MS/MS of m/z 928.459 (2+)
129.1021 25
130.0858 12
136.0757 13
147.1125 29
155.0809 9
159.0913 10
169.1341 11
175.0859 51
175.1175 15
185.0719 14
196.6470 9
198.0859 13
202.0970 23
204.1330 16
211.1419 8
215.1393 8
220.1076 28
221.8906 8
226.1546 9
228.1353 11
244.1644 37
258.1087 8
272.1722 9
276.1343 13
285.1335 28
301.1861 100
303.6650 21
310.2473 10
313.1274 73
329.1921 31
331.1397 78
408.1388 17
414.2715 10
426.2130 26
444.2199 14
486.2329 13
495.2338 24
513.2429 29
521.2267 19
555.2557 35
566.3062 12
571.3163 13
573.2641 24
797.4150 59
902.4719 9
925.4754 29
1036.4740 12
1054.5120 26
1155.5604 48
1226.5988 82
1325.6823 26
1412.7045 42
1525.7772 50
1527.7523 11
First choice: W(+15.99)QLSVATEQPELEGPR [fair, 75%]
Peaks accounted for:
  175.12 y1
  272.17 y2
  329.19 y3
  571.32 y5
  797.42 y7
  925.48 y8
  1054.51 y9
  1155.56 y10
  1226.60 y11
  1325.68 y12
  1412.70 y13
  1525.78 y14
  331.14 b2
  444.22 b3
  1527.75 b13
  313.13 b2-H2O
  426.21 b3-H2O
  513.24 b4-H2O
  175.09 a1
  155.08 internal-GP
  258.11 internal-EQ
  159.09 imm W

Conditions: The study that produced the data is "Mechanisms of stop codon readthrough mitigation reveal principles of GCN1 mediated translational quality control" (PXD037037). The study's record names Caenorhabditis elegans and Homo sapiens. Protease: trypsin. Instrument used: Q Exactive HF. Fragmentation used: HCD.